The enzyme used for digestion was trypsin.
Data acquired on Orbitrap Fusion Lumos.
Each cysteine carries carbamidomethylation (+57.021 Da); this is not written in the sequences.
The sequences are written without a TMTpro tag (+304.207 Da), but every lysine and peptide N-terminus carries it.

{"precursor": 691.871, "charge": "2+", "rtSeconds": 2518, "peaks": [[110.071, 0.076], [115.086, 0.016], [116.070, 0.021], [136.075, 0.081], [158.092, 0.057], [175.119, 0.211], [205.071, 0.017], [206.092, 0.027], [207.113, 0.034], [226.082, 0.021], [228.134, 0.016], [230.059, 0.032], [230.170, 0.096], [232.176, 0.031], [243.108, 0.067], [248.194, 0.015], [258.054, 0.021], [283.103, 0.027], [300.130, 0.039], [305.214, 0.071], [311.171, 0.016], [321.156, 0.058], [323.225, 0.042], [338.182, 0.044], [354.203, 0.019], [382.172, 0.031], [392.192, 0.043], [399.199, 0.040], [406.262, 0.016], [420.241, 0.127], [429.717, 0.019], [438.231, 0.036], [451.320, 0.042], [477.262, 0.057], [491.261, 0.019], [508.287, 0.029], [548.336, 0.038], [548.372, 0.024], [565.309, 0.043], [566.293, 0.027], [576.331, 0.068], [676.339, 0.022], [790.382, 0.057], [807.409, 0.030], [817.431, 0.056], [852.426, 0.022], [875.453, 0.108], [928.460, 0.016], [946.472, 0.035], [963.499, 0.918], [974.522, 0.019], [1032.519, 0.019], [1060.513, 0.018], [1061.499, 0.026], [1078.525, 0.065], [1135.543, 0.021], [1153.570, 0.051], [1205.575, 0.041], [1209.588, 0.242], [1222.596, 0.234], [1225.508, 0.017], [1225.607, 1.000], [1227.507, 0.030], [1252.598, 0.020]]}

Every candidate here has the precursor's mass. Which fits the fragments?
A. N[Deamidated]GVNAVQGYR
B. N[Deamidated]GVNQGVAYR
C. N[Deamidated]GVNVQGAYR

Answer: B
Number of matched b and y ions: 7 for A, 11 for B and 8 for C.

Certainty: secure
Interpreted peaks: 963.499 is y9, 175.119 is y1, 420.241 is b1, 875.453 is b6, 136.075 is imm. Y, 305.214 is whole tag, 576.331 is b3, 243.108 is NQ internal, 321.156 is y2-NH3, 477.262 is b2, 158.092 is y1-NH3, 790.382 is y7-NH3, 338.182 is y2, 392.192 is y3-NH3, 565.309 is y5, 399.199 is GVNQ internal, 300.130 is NQG internal, 548.336 is a3, 946.472 is y9-NH3, 807.409 is y7, 508.287 is y4, 676.339 is y6-NH3, 974.522 is b7, 491.261 is y4-NH3, 228.134 is GVA internal